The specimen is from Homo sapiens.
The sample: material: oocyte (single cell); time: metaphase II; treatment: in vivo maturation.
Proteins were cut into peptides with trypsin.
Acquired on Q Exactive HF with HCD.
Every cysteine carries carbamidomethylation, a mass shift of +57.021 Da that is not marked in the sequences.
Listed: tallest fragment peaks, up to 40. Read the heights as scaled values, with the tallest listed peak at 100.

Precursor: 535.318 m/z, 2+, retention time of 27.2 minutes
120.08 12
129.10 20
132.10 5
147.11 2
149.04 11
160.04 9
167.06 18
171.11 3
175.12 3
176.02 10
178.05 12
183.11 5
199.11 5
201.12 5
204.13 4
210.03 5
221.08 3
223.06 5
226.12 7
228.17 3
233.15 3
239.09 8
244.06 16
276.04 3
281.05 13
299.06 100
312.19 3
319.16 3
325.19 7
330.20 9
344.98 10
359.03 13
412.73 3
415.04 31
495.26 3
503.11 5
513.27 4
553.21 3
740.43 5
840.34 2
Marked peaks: 132.10 = y1+ +L; 233.15 = y2+ +T; 330.20 = y3+ +P; 228.17 = b2+ +KV; 740.43 = b7+; 312.19 = y3-H2O+
Interpretation: KVPQVSTPTL
P(correct): 80%
Other contenders: none of these 20%
Measured neutral mass: 1068.621 Da